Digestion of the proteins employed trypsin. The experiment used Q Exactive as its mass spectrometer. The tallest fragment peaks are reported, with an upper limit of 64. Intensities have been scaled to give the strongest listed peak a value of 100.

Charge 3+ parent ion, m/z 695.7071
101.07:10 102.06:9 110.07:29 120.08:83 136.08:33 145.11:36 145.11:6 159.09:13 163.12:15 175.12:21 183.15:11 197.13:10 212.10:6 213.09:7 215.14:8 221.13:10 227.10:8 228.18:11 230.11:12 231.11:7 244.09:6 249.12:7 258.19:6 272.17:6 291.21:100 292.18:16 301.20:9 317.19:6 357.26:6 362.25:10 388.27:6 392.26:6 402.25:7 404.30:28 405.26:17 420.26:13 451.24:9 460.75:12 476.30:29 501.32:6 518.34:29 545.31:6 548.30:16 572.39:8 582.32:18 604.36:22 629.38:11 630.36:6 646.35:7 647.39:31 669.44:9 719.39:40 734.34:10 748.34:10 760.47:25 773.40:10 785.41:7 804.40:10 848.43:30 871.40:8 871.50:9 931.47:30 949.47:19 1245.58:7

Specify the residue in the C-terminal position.
Lysine, K.

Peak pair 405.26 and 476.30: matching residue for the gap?
The separation is 71.04, consistent with alanine (A) at residue mass 71.04.

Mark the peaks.
ion	m/z
y1	291.21
y2	404.30
y3	518.34
y4	647.39
y5	760.47
b1	292.18
b2	405.26
b3	476.30
b4	604.36
b5	719.39
b6	848.43
b7	949.47
y3-NH3	501.32
y4-H2O	629.38
y4-NH3	630.36
y6-NH3	871.50
b7-H2O	931.47
int(TQ-H2O)	212.10
int(TF-CO)	221.13
int(TQ)	230.11
int(TF-H2O)	231.11
int(QD)	244.09
int(TF)	249.12
immonium Q	101.07
immonium E	102.06
immonium F	120.08
tag ion	145.11

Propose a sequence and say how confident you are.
{"(+144.10)-FLAQDETFTQLENLK(+144.10)": "confident, 99%"}

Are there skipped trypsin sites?
None were missed.

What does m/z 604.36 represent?
m/z 604.36 is labelled b4, which refers to the first 4 residues (FLAQ), charge 1+.

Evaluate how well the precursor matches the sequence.
Using the theoretical m/z of 695.7084, one obtains an error of -1.9 ppm.